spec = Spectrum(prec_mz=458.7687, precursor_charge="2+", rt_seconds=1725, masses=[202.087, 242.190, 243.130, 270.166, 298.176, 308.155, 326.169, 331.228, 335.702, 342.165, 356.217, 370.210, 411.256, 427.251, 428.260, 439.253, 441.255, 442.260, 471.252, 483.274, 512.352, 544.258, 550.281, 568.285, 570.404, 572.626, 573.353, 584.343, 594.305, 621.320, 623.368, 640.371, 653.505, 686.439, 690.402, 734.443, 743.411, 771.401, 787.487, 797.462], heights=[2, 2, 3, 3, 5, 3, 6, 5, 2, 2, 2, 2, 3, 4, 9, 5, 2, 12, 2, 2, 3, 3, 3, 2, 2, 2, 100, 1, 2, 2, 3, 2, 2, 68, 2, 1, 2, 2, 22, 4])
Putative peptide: ETLLEAIK [high, 90%]
Monoisotopic mass: 915.5277 Da; Precursor mass error: -5.3 ppm; Share of listed intensity explained: 73%; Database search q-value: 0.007; Protein: Endoplasmic reticulum chaperone BiP (PDIGIT_LOCUS5104, A0A9W4U9G3); Location: 613-620; Measured neutral mass: 915.523 Da; Order taken from the database: L4-E5, A6-K8
Peak annotations:
ion	m/z
b3-H2O	326.169
y3	331.228
internal LLE	356.217
b4-H2O	439.253
y4-H2O	442.260
y5	573.353
y6	686.439
y7	787.487

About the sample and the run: This one is from Periconia digitata. Experimental condition: strain: Y3 (CNCM I-4278); material: mycelium. Proteins were cut into peptides with trypsin. The instrument used was timsTOF Pro.